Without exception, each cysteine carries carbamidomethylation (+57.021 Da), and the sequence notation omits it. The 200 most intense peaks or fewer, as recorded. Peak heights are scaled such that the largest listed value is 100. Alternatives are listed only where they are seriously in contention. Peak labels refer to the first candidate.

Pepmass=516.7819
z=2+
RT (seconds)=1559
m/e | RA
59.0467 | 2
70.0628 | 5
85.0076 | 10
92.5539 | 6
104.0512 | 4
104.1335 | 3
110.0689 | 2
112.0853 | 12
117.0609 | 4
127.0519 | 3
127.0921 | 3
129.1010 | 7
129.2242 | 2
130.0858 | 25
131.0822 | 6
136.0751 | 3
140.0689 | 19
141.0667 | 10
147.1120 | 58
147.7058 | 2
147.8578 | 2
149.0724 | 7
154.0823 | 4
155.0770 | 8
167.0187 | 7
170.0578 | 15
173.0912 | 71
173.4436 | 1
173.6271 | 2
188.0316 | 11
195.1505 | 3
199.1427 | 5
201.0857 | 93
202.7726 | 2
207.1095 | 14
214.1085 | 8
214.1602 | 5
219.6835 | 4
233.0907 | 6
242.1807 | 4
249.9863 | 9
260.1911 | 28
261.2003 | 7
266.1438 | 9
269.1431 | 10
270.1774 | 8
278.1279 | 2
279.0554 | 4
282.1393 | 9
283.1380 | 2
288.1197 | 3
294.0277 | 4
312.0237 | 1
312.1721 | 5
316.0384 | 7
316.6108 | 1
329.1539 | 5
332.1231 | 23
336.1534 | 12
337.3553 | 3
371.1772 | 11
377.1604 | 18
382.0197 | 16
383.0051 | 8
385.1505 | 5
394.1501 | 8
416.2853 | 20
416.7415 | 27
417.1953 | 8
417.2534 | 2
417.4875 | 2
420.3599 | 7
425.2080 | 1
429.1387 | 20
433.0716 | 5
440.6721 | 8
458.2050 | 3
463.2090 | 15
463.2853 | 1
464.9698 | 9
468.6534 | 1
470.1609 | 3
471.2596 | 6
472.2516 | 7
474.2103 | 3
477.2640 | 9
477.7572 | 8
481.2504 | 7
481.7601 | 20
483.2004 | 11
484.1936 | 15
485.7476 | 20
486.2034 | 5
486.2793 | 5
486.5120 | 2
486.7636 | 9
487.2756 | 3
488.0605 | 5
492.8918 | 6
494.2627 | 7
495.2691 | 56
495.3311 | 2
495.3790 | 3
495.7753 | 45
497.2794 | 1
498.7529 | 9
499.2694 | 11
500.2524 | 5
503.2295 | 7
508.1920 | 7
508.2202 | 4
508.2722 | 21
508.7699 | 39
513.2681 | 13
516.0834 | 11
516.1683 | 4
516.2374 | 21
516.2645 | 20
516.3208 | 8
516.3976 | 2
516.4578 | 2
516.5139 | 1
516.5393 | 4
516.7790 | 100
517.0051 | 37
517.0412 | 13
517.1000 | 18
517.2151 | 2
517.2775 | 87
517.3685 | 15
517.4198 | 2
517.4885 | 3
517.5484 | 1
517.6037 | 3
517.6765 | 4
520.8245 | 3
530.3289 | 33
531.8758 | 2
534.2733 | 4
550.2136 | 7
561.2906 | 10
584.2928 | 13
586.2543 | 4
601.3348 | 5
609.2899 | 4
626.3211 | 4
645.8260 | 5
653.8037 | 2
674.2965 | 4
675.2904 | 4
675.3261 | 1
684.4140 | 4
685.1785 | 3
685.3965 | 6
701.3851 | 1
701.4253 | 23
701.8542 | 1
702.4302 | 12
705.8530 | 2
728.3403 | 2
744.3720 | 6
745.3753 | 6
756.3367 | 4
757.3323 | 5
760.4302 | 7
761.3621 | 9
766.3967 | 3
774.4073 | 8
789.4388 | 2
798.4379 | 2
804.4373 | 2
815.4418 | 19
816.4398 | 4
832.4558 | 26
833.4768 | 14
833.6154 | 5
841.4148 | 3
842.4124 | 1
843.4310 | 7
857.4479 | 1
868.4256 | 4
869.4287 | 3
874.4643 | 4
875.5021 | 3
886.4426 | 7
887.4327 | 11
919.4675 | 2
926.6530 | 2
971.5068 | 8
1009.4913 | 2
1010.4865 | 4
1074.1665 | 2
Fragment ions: 516.7790 (precursor 2+), 201.0857 (b2), 173.0912 (a2), 147.1120 (y1), 530.3289 (y5), 260.1911 (y2), 416.7415 (y7 2+), 832.4558 (y7), 130.0858 (y1-NH3), 332.1231 (b3), 701.4253 (y6), 508.2722 (precursor-NH3 2+), 416.2853 (y4), 815.4418 (y7-NH3), 702.4302 (y6 13C), 886.4426 (b8), 481.2504 (y8 2+), 129.1010 (y1-H2O), 472.2516 (y8-H2O 2+), 503.2295 (b4), 486.2034 (b4-NH3), 104.0512 (M immonium), 674.2965 (b6), 868.4256 (b8-H2O), 684.4140 (y6-NH3), 756.3367 (b7-NH3), 816.4398 (y7-NH3 13C), 869.4287 (b8-H2O 13C), 474.2103 (int. MK(carb)NG)
Best match: AEMK(carb)NGVLK (90%)
Molecular formula: C43H77N13O14S
Monoisotopic mass: 1031.5434 Da
Backbone bonds with an ion: 8 of 8
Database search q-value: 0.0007
Residues whose order the peaks leave open: none

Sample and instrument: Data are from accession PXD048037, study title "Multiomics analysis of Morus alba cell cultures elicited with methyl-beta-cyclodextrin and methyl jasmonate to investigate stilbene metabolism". Organism(s): Morus alba. Sample conditions: material: suspension culture cells; extract: total protein, phenol extraction, tryptic digest. The digesting enzyme was trypsin. Acquisition: CID on 6550 iFunnel Q-TOF LC/MS.